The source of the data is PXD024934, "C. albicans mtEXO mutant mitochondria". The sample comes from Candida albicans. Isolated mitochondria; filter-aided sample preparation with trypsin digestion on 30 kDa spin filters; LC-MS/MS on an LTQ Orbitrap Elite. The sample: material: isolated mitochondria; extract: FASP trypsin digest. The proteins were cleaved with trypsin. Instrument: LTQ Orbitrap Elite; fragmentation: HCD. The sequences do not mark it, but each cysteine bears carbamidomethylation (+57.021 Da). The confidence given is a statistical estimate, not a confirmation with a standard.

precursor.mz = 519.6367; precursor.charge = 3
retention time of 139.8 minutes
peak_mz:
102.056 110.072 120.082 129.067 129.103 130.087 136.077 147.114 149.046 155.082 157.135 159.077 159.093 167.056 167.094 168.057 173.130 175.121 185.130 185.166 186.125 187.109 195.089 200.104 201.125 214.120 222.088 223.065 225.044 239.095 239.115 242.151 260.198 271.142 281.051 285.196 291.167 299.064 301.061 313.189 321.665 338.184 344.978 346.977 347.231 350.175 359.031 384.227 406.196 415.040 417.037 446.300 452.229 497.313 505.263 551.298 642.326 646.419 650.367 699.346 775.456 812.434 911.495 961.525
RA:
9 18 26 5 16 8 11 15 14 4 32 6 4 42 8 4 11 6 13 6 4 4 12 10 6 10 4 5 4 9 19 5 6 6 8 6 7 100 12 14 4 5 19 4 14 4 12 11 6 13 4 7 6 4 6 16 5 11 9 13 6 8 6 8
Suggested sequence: AIAGALVDAESLVSLK (99%)
Modified residues: none
Elemental formula: C69H121N17O23
Backbone bonds with an ion: 11 of 15
Source protein: NADH-ubiquinone oxidoreductase 78 kDa subunit, mitochondrial (CAALFM_CR10140WA, A0A1D8PU51)
Position in protein: 337-352
Organism: Candida albicans
Order not fixed by the main ion series: A1-I2, A3-G4, D8-A9, S11-L12
Fragment matches: y1 = 147.11 | y2 = 260.20 | y3 = 347.23 | y4 = 446.30 | y6 = 646.42 | y7 = 775.46 | y9 = 961.53 | b2 = 185.13 | b4 = 313.19 | b5 = 384.23 | b6 = 497.31 | b10 = 911.50 | y1-H2O = 129.10 | y1-NH3 = 130.09 | a2 = 157.14 | a4 = 285.20 | int AGA = 200.10 | int IAG = 242.15 | imm E = 102.06